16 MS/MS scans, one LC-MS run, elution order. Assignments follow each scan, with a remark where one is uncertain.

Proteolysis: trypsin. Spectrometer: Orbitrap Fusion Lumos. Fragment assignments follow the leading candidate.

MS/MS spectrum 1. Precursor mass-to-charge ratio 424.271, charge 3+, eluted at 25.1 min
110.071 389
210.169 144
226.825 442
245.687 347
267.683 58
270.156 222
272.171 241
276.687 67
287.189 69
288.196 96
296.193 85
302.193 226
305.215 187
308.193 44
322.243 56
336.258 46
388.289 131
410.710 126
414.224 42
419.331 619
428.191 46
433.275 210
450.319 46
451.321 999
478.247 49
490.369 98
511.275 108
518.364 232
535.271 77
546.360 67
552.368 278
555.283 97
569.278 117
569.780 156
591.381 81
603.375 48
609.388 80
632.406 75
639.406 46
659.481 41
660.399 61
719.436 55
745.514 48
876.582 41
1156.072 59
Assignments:
y1 451.32
y2 552.37
y2^2 276.69
y3 609.39
b2^2 267.68
b3 591.38
b3^2 296.19
b5 719.44
b3-H2O^2 287.19
tag ion 305.22
Likeliest peptide: K[+304.2071]TGAGTK[+304.2071] (very low, 35%); alternatively [+304.2071]-KTGAGTK[+304.2071] (very low, 25%)
Positional isomers that this scan does not fully resolve.

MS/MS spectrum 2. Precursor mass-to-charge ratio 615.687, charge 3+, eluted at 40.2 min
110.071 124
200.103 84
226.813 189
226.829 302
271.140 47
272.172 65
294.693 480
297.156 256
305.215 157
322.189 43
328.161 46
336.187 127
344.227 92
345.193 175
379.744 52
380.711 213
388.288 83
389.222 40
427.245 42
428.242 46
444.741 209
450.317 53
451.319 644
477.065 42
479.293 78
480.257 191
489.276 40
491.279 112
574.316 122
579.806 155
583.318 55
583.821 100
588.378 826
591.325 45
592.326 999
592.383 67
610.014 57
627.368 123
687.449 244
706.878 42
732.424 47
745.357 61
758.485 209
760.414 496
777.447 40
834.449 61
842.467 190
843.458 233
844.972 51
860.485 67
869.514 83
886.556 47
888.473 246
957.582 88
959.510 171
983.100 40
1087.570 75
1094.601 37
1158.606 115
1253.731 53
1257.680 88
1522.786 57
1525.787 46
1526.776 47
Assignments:
y1 451.32
y2 588.38
y2^2 294.69
y3 687.45
y3^2 344.23
y4 758.49
y4^2 379.74
y6 957.58
y6^2 479.29
y9 1253.73
y9^2 627.37
b2 491.28
b3 592.33
b5 760.41
b6 888.47
b7 959.51
b8 1087.57
b9 1158.61
b10 1257.68
y5-NH3 869.51
b3-H2O 574.32
a5 732.42
a6 860.49
p-NH3^3 610.01
internal-AQ 200.10
internal-AQA 271.14
internal-PAQ 297.16
internal-QAQ 328.16
immonium H 110.07
tag ion 305.22
Likeliest peptide: [+304.2071]-S[+27.9949]ATPAQAQAVHK[+304.2071] (fairly high, 85%)

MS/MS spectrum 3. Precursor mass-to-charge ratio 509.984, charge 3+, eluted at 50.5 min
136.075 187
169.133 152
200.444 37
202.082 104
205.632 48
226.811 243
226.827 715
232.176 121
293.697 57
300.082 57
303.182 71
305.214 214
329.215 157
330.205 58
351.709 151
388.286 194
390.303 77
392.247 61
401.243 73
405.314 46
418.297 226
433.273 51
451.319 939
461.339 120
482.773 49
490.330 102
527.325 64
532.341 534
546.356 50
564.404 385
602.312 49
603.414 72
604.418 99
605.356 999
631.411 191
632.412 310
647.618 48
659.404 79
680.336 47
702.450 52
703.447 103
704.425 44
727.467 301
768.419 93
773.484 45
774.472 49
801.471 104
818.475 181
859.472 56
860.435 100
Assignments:
y1 451.32
y2 564.40
y3 727.47
b2 490.33
b3 605.36
b3^2 303.18
b4^2 351.71
b5 801.47
b5^2 401.24
b6^2 482.77
a1 405.31
a5 773.48
immonium Y 136.08
tag ion 305.21
Likeliest peptide: K[+304.2071]GDPVYLK[+304.2071] (medium, 70%); alternatively [+304.2071]-KGDPVYLK[+304.2071] (very low, 15%)
Positional isomers that this scan does not fully resolve.

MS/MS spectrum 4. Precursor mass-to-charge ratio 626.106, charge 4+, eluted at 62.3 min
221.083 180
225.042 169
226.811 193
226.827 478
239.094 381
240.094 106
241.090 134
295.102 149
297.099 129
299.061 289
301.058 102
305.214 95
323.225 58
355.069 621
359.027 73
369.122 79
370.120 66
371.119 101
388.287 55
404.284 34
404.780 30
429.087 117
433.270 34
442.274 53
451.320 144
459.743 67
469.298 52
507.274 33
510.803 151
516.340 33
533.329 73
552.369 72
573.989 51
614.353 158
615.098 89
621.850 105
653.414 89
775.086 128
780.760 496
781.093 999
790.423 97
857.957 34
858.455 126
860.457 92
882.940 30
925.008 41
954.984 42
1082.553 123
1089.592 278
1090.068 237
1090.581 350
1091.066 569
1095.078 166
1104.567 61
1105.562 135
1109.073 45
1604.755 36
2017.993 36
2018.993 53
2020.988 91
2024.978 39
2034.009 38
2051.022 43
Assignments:
y1 451.32
y2 552.37
y3 653.41
y5^2 459.74
y12^2 882.94
b2^2 404.78
b3^2 469.30
b4^2 533.33
b10^2 925.01
p-NH3^4 621.85
tag ion 305.21
Likeliest peptide: [+304.2071]-K[+304.2071]AEQYLLENETTK[+304.2071] and a sodium ion in place of a proton (+21.982 Da), position not fixed by the fragments (low, 40%)

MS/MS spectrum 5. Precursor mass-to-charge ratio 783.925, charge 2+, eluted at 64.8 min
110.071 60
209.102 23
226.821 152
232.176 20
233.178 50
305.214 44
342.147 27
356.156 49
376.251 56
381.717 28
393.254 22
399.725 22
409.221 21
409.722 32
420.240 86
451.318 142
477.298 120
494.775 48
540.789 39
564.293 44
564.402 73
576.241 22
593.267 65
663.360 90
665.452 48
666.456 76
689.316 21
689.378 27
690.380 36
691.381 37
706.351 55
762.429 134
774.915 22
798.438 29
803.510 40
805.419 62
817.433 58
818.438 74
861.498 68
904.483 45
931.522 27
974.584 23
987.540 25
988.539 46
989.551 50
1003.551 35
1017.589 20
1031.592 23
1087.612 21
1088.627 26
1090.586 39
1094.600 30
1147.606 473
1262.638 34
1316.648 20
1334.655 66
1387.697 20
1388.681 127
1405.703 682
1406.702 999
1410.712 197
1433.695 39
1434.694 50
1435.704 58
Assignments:
y5 593.27
y6 706.35
y7 805.42
y8 904.48
y9 1003.55
y10 1090.59
y11 1147.61
b1 420.24
b3 564.29
b4 663.36
b5 762.43
b6 861.50
b7 974.58
b8 1031.59
y3-NH3 356.16
y5-NH3 576.24
y6-NH3 689.32
p-H2O^2 774.92
tag ion 305.21
Likeliest peptide: [+304.2071]-DGSVVVLGYTD[-18.0106]R (low, 45%); alternatively [+304.2071]-DGSVVVLGYT[-18.0106]DR (low, 40%)
Positional isomers that this scan does not fully resolve.

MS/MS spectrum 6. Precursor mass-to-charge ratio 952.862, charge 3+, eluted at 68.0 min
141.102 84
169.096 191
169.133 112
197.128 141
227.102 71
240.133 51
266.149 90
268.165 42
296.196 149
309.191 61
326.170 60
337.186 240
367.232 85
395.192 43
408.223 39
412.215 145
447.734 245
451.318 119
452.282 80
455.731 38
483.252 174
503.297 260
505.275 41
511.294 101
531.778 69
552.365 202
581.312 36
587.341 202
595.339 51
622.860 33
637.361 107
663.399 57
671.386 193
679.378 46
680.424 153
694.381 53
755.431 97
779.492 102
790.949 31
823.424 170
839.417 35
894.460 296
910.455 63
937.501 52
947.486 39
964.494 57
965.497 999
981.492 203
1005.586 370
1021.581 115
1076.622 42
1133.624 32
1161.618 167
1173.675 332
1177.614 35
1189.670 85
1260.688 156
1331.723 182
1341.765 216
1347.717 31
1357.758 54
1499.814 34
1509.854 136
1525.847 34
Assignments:
y1 451.32
y2 552.37
y3 680.42
y4 779.49
y6 1005.59
y6^2 503.30
y7 1076.62
y8 1173.68
y8^2 587.34
y9^2 622.86
y10 1357.76
y10^2 679.38
y12 1525.85
b1 452.28
b3 637.36
b4 694.38
b5 823.42
b6 894.46
b7 965.50
b9 1161.62
b10 1260.69
b11 1331.72
b13 1499.81
y3-NH3 663.40
b7-H2O 947.49
a7 937.50
a9 1133.62
internal-AP-CO 141.10
internal-AP 169.10
internal-PV-CO 169.13
internal-PV 197.13
internal-PE 227.10
internal-AAP 240.13
internal-PAP 266.15
internal-APV 268.17
internal-PVV 296.20
internal-PEV 326.17
internal-APAP 337.19
internal-APVV 367.23
internal-PAPE 395.19
Likeliest peptide: [+304.2071]-FGQGEAAPVVAPAP[+15.9949]APAPEVQTK[+304.2071] (low, 50%); alternatively [+304.2071]-FGQGEAAPVVAP[+15.9949]APAPAPEVQTK[+304.2071] (very low, 20%)
Positional isomers that this scan does not fully resolve.

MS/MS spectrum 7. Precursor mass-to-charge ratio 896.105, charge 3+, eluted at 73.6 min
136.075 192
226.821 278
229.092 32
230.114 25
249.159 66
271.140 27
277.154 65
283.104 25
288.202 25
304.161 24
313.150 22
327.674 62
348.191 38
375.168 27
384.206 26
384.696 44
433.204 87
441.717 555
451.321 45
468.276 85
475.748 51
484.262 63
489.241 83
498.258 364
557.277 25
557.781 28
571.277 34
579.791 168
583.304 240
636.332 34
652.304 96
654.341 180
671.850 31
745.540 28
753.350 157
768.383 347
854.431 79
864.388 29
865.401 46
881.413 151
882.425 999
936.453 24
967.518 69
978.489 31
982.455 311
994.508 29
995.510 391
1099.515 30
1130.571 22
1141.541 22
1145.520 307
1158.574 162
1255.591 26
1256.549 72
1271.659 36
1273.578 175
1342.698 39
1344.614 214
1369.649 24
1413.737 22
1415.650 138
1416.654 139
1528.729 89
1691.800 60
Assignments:
y2 304.16
y4 489.24
y5 652.30
y6 753.35
y7 881.41
y8 982.46
y9 1145.52
y10 1273.58
y11 1344.61
y12 1415.65
y13 1528.73
y14 1691.80
b1 468.28
b2 583.30
b3 654.34
b4 768.38
b5 882.43
b6 995.51
b7 1158.57
b8 1271.66
b9 1342.70
b10 1413.74
y7-NH3 864.39
y10-NH3 1256.55
b3-H2O 636.33
b5-NH3 865.40
b6-NH3 978.49
b7-NH3 1141.54
a5 854.43
a6 967.52
a7 1130.57
internal-NN 229.09
internal-TQ 230.11
internal-IY-CO 249.16
internal-AAQ 271.14
internal-IY 277.15
internal-YLA 348.19
immonium Y 136.08
y12 isotope 1416.65
Likeliest peptide: [+304.2071]-YDANNIYLAAQYTQTYNAT[+27.9949]R (fairly high, 85%)

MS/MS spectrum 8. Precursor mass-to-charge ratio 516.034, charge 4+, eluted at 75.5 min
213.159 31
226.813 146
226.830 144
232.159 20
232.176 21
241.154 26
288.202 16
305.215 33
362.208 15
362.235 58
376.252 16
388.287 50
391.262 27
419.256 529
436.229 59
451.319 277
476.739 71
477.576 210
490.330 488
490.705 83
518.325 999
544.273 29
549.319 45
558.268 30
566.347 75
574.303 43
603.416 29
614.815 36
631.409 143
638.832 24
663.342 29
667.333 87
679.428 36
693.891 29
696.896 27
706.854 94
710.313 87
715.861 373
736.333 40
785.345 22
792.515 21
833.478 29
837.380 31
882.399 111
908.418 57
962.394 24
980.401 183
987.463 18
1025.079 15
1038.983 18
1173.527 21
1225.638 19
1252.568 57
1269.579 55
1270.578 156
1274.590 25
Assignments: no ion series assigned
Likeliest peptide: no reliable match

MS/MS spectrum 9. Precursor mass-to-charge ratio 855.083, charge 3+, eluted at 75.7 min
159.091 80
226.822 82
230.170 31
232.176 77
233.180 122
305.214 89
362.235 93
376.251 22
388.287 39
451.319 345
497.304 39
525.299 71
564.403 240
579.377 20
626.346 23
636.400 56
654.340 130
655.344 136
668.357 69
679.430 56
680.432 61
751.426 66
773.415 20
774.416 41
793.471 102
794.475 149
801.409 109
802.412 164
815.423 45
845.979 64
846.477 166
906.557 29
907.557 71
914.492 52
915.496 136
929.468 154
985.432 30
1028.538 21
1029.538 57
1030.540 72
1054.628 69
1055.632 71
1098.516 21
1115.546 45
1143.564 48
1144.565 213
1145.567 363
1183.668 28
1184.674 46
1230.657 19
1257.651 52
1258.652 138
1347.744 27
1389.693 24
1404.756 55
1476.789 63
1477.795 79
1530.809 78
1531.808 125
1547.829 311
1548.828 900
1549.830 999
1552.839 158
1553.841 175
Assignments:
y1 451.32
y2 579.38
y3 636.40
y4 751.43
b1 376.25
b3 668.36
b4 815.42
b5 929.47
b6 1115.55
b6-NH3 1098.52
immonium W 159.09
tag ion 305.21
Likeliest peptide: [+304.2071]-AYEFNWYYNQEN[+0.9840]GQK[+304.2071] (fairly high, 90%)

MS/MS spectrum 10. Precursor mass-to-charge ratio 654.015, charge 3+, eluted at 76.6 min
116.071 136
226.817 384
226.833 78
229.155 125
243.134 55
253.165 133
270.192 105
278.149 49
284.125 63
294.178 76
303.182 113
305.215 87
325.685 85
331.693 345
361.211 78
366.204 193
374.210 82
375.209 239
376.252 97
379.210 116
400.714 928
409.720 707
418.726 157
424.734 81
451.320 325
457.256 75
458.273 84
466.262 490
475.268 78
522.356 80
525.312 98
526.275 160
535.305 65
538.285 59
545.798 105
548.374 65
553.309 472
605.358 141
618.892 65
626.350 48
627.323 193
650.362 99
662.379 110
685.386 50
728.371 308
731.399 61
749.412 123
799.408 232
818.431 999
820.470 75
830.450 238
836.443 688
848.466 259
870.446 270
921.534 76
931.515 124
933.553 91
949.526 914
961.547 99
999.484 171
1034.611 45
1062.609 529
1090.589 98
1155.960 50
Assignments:
y3 379.21
y4 526.28
y5 627.32
y6 728.37
y7 799.41
y8 870.45
y9 999.48
b2 270.19
b5 553.31
b6 650.36
b6^2 325.69
b7^2 374.21
b8 848.47
b8^2 424.73
b9 961.55
b10 1090.59
b10^2 545.80
b2-NH3 253.17
b8-H2O 830.45
a5 525.31
a8 820.47
a9 933.55
internal-PGE 284.13
internal-PPTLE 538.29
Likeliest peptide: LRPGEPPTLEAATTFFGR (high, 99%)

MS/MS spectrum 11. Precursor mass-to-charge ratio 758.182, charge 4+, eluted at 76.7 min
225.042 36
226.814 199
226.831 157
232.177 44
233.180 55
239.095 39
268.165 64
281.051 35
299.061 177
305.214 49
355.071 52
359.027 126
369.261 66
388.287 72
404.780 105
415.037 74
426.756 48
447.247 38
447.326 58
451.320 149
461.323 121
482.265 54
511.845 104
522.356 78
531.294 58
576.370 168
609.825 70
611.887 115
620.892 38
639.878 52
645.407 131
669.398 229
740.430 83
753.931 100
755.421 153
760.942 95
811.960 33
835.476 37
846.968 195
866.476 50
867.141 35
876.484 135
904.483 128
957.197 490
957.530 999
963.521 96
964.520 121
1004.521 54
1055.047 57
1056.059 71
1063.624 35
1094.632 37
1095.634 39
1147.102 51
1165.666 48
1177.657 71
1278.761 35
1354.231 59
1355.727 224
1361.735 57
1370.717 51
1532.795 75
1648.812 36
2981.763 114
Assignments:
y1 451.32
y4^2 426.76
y6 1094.63
y7 1165.67
y8 1278.76
y8^2 639.88
y10^2 760.94
y12^2 846.97
y13^2 904.48
y15^2 1004.52
y16^2 1055.05
y18^2 1147.10
b1^2 369.26
b2^2 404.78
b3^2 461.32
b4^2 511.85
b5^2 576.37
b6^2 611.89
b7^2 669.40
b9^2 755.42
b10^2 811.96
b11^2 876.48
y4-NH3 835.48
y5-NH3 964.52
y5-H2O^2 482.27
p-NH3^4 753.93
tag ion 305.21
y6 isotope 1095.63
Likeliest peptide: [+304.2071]-K[+304.2071]ALTEAN[+0.9840]GDIELAIENMRK[+304.2071] (high, 99%)

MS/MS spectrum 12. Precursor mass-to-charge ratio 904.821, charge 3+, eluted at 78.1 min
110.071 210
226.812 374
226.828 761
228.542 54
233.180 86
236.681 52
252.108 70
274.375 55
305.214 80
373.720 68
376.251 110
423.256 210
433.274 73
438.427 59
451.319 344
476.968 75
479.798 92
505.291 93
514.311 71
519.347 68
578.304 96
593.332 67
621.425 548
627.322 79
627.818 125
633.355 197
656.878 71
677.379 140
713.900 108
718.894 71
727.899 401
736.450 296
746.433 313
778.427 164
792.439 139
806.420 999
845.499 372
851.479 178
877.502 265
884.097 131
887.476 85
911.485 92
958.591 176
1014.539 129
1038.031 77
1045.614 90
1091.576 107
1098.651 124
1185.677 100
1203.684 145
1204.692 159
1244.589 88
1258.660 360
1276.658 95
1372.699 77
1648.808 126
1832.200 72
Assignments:
y1 451.32
y3 621.43
y4 736.45
y5 851.48
y6 1014.54
y8 1258.66
y9 1372.70
b1 376.25
b2 505.29
b4 633.36
b5 746.43
b6 845.50
b7 958.59
b8 1045.61
b10 1203.68
b12^2 727.90
b9-H2O 1098.65
b10-H2O 1185.68
b12-H2O^2 718.89
internal-HN 252.11
immonium H 110.07
tag ion 305.21
b10 isotope 1204.69
Likeliest peptide: [+304.2071]-AEAGIVISASHNPFYDN[+0.9840]GIK[+304.2071] (high, 99%)

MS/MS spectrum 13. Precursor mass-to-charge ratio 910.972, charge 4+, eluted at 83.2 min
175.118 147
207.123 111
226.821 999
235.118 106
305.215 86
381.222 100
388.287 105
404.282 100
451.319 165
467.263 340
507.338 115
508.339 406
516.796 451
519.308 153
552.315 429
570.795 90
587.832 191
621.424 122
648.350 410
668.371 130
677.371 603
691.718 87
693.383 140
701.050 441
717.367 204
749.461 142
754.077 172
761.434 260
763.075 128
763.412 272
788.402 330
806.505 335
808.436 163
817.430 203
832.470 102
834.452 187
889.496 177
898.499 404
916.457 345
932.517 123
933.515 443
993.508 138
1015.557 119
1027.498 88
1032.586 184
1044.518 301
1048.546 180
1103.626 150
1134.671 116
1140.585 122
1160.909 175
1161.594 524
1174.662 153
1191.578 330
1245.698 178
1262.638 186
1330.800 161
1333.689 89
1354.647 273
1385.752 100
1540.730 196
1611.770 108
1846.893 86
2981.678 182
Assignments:
y1 175.12
y7 717.37
y8 788.40
y9 916.46
y10 1044.52
y11 1191.58
y12 1354.65
y13 1540.73
y14 1611.77
b1 404.28
b2 519.31
b3 648.35
b4 761.43
b5 832.47
b6 933.52
b7 1048.55
b9 1262.64
b11^2 898.50
b13^2 1015.56
b13^3 677.37
b14^3 701.05
b15^3 763.08
b16^3 817.43
y10-NH3 1027.50
b11-H2O^2 889.50
internal-PH-CO 207.12
internal-PH 235.12
tag ion 305.22
b15^3 isotope 763.41
Likeliest peptide: [+304.2071]-VDEIATDVDK[+304.2071]TPHAWYFQQAGN[-17.0265]GIFAR (low, 60%)

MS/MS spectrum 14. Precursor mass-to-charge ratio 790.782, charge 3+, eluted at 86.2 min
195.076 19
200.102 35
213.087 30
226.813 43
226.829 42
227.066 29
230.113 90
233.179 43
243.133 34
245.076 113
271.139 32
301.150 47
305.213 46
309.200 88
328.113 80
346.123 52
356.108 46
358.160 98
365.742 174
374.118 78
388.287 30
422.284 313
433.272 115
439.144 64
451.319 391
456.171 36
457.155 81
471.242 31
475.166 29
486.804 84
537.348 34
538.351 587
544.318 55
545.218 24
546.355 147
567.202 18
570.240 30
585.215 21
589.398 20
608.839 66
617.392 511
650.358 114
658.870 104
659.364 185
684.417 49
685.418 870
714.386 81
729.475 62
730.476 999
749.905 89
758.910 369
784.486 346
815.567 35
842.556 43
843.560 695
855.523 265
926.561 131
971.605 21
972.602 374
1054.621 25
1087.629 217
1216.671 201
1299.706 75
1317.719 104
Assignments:
y1 451.32
b1 433.27
b2 546.36
b3 617.39
b4 730.48
b6 972.60
a3 589.40
tag ion 305.21
Likeliest peptide: [+304.2071]-QIALELTEREFADPK[+304.2071] via the M+2 peak (low, 40%); alternatively [+304.2071]-QIALLETEREFADPK[+304.2071] via the M+2 peak (very low, 15%)
The order of two neighbouring residues is in doubt.

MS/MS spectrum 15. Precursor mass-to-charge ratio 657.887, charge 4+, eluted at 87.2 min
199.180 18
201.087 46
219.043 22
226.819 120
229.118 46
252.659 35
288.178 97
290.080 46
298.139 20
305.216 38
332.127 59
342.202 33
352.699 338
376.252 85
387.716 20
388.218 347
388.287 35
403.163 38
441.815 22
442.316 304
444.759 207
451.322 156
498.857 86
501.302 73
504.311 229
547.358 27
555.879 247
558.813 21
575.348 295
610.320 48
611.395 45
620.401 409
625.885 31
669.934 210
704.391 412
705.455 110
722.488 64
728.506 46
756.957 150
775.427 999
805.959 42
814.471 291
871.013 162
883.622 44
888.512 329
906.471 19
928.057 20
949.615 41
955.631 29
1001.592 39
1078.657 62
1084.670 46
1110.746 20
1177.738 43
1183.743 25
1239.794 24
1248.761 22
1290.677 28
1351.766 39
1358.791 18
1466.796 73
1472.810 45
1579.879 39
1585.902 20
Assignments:
y1 451.32
y2 883.62
y2^2 442.32
y3^2 498.86
y4 1110.75
y4^2 555.88
y5 1239.79
y5^2 620.40
y6^2 669.93
y7^2 705.46
y8^2 756.96
y9^2 814.47
y10^2 871.01
b1 376.25
b2 504.31
b3 575.35
b4 704.39
b5 775.43
b6 888.51
b7 1001.59
b10 1290.68
y5-H2O^2 611.40
y9-NH3^2 805.96
a3 547.36
internal-AE 201.09
internal-DC 219.04
internal-LD 229.12
internal-DCA 290.08
internal-LDC 332.13
internal-ILD 342.20
internal-LDCA 403.16
tag ion 305.22
Likeliest peptide: [+304.2071]-AQAEAILDCAVENIK[+304.2071]K[+304.2071] (high, 99%)

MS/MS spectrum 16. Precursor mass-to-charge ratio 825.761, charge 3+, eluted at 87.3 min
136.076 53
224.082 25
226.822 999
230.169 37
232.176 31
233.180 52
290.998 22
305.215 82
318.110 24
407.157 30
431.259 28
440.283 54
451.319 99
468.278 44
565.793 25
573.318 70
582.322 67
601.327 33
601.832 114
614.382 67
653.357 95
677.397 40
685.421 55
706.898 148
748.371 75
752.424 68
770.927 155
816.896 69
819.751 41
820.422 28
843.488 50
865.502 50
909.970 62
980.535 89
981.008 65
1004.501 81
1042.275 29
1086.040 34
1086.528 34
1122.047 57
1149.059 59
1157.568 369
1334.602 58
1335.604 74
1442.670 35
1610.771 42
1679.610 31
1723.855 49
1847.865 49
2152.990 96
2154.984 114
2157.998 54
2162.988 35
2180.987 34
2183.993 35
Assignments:
y1 451.32
y2 614.38
y3 685.42
y5 843.49
y10^2 748.37
y11 1610.77
y12 1723.86
y15^2 1004.50
b1 468.28
b2 582.32
b3 653.36
b4 752.42
b5 865.50
b6 980.54
a1 440.28
p-H2O^3 819.75
immonium Y 136.08
tag ion 305.22
Likeliest peptide: [+304.2071]-YNAVIDQMLEEGTAYK[+304.2071], carrying a sodium ion in place of a proton (+21.982 Da) at an undetermined site (fairly high, 90%)